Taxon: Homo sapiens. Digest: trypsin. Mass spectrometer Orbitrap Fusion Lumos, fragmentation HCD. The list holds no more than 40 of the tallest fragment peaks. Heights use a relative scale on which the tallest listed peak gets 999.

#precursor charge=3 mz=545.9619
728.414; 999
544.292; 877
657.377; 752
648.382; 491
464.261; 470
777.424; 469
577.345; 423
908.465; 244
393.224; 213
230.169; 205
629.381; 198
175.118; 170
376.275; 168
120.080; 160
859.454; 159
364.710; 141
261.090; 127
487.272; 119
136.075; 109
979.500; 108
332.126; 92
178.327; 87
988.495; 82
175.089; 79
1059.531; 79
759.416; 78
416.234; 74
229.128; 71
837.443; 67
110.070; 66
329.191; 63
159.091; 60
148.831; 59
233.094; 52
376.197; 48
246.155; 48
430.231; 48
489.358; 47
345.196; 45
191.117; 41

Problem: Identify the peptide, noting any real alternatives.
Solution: [TMT6plex]-DAAGIAMEAIAFAR (prob. 99%)

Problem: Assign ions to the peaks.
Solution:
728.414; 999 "b6"
544.292; 877 "b4"
657.377; 752 "b5"
648.382; 491 "y6"
464.261; 470 "y4"
777.424; 469 "y7"
577.345; 423 "y5"
908.465; 244 "y8"
393.224; 213 "y3"
230.169; 205 "tag ion"
629.381; 198 "a5"
175.118; 170 "y1"
376.275; 168 "?"
120.080; 160 "Imm-F"
859.454; 159 "b7"
364.710; 141 "?"
261.090; 127 "int. ME"
487.272; 119 "b3"
136.075; 109 "?"
979.500; 108 "y9"
332.126; 92 "int. AME"
178.327; 87 "?"
988.495; 82 "b8"
175.089; 79 "?"
1059.531; 79 "b9"
759.416; 78 "y7-H2O"
416.234; 74 "b2"
229.128; 71 "y2-NH3"
837.443; 67 "?"
110.070; 66 "?"
329.191; 63 "?"
159.091; 60 "?"
148.831; 59 "?"
233.094; 52 "int. ME-CO"
376.197; 48 "y3-NH3"
246.155; 48 "y2"
430.231; 48 "?"
489.358; 47 "?"
345.196; 45 "b1"
191.117; 41 "?"

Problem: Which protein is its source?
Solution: Signal recognition particle receptor subunit alpha (SRPRA, P08240), residues 497 to 510.

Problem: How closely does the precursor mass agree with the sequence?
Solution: With a calculated m/z of 545.9624, the error comes to -0.9 ppm.

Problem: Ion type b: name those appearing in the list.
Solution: b1, b2, b3, b4, b5, b6, b7, b8 and b9.